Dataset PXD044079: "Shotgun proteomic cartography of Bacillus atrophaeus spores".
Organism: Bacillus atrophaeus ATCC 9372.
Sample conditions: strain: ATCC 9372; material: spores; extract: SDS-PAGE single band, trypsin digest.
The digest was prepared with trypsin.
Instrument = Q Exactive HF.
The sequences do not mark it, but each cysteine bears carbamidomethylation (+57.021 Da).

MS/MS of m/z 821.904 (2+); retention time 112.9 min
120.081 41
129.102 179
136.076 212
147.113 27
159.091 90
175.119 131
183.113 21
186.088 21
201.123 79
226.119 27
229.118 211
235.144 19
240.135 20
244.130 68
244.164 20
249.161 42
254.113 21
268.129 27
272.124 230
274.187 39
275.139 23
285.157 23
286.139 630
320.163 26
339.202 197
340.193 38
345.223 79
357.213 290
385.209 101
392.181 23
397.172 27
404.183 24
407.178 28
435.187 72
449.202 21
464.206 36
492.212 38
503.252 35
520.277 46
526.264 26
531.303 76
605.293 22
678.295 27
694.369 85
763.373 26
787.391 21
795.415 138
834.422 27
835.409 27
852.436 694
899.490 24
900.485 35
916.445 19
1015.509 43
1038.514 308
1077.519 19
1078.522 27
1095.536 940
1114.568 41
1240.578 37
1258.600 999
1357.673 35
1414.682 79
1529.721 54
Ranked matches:
- IDGVYGWGTYWAVR, probability 99%
Theoretical neutral mass: 1641.7940 Da; Share of listed intensity explained: 81%; Bond coverage: 13 of 13; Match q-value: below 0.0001; Protein: Spore cortex-lytic enzyme (BATR1942_09345, A0ABM5LYN7); Location: 61-74; Taxon: Bacillus atrophaeus; Measured neutral mass: 1641.793 Da
Annotation: immonium Y 136.076, immonium W 159.091, y1 175.119, a2 201.123, b2 229.118, b3-H2O 268.129, DGV internal 272.124, y2 274.187, b3 286.139, GVY internal 320.163, y3 345.223, a4 357.213, b4 385.209, DGVY internal 435.187, y4 531.303, b6 605.293, y5 694.369, y6 795.415, y7-H2O 834.422, y7-NH3 835.409, y7 852.436, y8 1038.514, y9-H2O 1077.519, y9 1095.536, y10-H2O 1240.578, y10 1258.600, y11 1357.673, y12 1414.682, y13 1529.721